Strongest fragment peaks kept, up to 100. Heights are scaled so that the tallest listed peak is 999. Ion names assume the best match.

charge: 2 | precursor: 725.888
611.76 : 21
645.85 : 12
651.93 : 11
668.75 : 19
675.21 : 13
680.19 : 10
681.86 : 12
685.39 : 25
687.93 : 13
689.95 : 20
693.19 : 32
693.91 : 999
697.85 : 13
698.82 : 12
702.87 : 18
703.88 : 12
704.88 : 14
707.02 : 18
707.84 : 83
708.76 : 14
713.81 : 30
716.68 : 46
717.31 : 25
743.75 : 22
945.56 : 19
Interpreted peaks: none
Sequence: [TMT6plex]-M[Oxidation]EAAQNQGK[TMT6plex]
Match confidence: high, 90%
Next best: -
Mods: a TMT 6/10/11-plex tag on the N-terminus, oxidation on M1 and a TMT 6/10/11-plex tag on K9
Calculated mass: 1449.7652 Da
Backbone bonds with an ion: 0 of 8
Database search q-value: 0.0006
From protein: Ribosome-binding protein 1 (Rrbp1, F1M853)

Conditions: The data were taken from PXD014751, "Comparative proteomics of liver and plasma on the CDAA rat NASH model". Sampled organism(s): Rattus norvegicus. Experimental condition: strain: Han Wistar (RjHan:WI); time: 12 weeks on diet; diet: CDAA and CSAA animals mixed in one TMT plex. The digestion used trypsin. Tandem mass spectra were obtained on Orbitrap Fusion Lumos by means of CID fragmentation. Fragments were measured at unit resolution, so match them within 0.5 m/z.